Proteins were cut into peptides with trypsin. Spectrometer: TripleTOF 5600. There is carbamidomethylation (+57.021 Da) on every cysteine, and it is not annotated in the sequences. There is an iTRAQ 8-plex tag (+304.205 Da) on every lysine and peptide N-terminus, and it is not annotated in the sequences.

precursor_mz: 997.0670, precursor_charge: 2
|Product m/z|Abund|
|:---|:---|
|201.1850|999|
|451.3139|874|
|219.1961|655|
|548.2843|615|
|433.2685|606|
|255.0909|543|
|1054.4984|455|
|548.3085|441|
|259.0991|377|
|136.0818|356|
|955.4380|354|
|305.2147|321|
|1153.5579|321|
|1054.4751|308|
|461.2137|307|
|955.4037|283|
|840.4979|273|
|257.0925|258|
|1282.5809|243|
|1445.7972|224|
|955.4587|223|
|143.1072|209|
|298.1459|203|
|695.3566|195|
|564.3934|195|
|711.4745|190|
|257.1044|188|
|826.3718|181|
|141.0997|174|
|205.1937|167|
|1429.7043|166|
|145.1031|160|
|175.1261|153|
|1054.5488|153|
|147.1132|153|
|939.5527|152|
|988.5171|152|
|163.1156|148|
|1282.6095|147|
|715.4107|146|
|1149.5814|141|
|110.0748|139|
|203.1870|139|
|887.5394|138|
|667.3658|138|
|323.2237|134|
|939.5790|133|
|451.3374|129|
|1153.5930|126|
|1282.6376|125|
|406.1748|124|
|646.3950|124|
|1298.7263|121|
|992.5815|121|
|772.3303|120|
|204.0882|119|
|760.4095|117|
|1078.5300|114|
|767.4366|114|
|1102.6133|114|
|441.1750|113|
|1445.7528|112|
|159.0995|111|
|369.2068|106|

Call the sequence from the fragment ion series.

In neutral form, the 2+ precursor at m/z 997.0670 has a mass of 1992.119 Da.

y-ion ladder, read starting at the C-terminus, from H2O plus a proton (19.018):
y1 451.3139: +432.2961 = K(+304.21)
y2 564.3934: +113.0795 = L/I
y3 711.4745: +147.0811 = F
y4 840.4979: +129.0234 = E
y5 939.5790: +99.0811 = V
y? 1298.7263: +359.1473 = a gap, not read here
y? 1445.7972: +147.0709 = F
Going from the last y ion to the whole peptide (MH+): 547.33 = a gap (could be R + S, after taking off the terminal +304.21, in either order)

Take a proton (1.007) as the start and read the b series from the N-terminus:
b1 433.2685: +432.2612 = Q with the terminal +304.21
b2 548.3085: +115.0400 = D
b? 955.4587: +407.1502 = a gap, not read here
b? 1153.5930: +198.1343 = perhaps V + V
b? 1282.6376: +129.0446 = E
b? 1429.7043: +147.0667 = F
Between the last b ion and the whole peptide (MH+ - H2O): 545.41 = a gap, not read here

The complement of y 1298.7263 lies 260.05 from b 955.4587: a gap, not read here
The complement of y 939.5790 lies 99.10 from b 955.4587: V

These singly charged ions give only part of the sequence: QDF[gap 260.05]VVEFLK. L = Leu or Ile.

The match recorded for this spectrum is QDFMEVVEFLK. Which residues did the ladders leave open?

ME accounts for the 260.05 gap (calc. 260.083).
Whole peptide: calculated 1992.085 Da, measured 1992.119.

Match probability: 0.99
Marked peaks:
b1 433.2685
y1 451.3139
b2 548.3085
y2 564.3934
a3 667.3658
b3 695.3566
y3 711.4745
y4 840.4979
y5 939.5790
b5 955.4587
prec-NH3²⁺ 988.5171
b6 1054.4984
b7 1153.5930
b8 1282.6376
y8 1298.7263
b9 1429.7043
y9 1445.7972